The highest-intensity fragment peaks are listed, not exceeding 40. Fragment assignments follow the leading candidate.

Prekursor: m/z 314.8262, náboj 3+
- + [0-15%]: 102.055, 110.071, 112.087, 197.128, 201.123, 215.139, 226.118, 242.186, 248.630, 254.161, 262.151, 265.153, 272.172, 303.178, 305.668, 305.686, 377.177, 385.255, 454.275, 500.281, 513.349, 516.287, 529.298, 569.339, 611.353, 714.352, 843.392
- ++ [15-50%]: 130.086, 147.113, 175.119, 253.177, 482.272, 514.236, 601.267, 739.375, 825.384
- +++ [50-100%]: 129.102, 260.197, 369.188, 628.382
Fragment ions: {"E immonium": 102.055, "H immonium": 110.071, "R-NH3 immonium": 112.087, "y1": 175.119, "a2": 201.123, "y2": 262.151, "y3": 377.177, "y4": 514.236, "y5": 601.267, "y6": 714.352, "y7-H2O": 825.384, "y7": 843.392}
Peptide call: VELSHN(deam)SR, 99%
Mods: deamidation on N6 | Formula: C38H63N13O15 | Monoisotopic mass: 941.4567 Da | Intensity explained: 20% | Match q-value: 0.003 | Neutral mass: 941.457 Da | Order taken from the database: none

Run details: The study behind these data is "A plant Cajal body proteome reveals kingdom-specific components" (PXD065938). Species sampled: Nicotiana benthamiana. The sample: material: leaf nuclear fractions and isolated Cajal bodies; extract: fluorescence-activated sorted nuclei and particles, crosslink reversed; method: label-free, Orbitrap Exploris 480, top20 HCD; pooled peak list. The digestion used trypsin. Multiply charged fragments may be listed at their singly charged m/z, since the data were charge-deconvoluted.